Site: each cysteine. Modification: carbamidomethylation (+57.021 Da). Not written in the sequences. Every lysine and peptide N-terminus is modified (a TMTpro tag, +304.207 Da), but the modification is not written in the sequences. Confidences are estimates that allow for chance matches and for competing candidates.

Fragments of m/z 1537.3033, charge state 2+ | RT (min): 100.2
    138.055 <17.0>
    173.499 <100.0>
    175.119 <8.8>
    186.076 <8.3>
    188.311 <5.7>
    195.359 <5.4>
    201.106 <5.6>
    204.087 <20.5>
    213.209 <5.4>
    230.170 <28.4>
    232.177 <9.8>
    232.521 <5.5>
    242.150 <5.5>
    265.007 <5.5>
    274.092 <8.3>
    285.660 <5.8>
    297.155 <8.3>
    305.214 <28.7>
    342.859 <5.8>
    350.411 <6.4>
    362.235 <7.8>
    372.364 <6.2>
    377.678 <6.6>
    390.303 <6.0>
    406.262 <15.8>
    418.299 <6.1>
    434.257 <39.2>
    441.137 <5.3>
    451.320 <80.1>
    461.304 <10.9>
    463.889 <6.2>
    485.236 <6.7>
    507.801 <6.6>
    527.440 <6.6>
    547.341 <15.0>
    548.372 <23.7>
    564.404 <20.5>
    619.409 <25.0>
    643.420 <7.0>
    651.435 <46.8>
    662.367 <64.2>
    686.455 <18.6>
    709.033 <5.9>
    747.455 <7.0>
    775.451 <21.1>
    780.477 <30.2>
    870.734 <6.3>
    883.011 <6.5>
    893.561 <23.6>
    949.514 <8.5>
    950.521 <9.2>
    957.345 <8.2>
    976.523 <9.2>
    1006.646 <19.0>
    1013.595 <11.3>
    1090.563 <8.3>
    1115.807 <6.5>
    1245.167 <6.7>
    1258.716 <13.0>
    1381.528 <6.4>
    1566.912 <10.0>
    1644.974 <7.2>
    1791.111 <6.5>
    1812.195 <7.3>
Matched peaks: 242.150 internal LQ, 305.214 tag ion, 406.262 a1, 434.257 b1, 451.320 y1, 547.341 b2, 564.404 y2, 651.435 y3, 662.367 b3, 747.455 a4, 775.451 b4, 780.477 y4, 893.561 y5, 976.523 b6, 1006.646 y6, 1090.563 b7
Rank 1: ELDLSNNCM(ox)GDTGVLQLLESLK
P(correct): 0.99
PTMs: oxidation on M9; Formula: C118[13C]14H223N29[15N]4O45S2; Monoisotopic mass: 3072.5968 Da; Source protein: Ribonuclease inhibitor (Rnh1, A6HXQ3); Residues: 433-454; Taxon: Rattus norvegicus; Stretches of unproven order: S5-N6, C8-Q16

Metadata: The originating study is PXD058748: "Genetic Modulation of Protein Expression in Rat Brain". Biological source: Rattus norvegicus. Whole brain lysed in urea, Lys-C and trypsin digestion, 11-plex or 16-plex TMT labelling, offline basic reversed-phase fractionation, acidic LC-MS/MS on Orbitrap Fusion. Sample details: material: whole brain. Digestion enzyme: trypsin. Data were collected with HCD fragmentation on Orbitrap Fusion.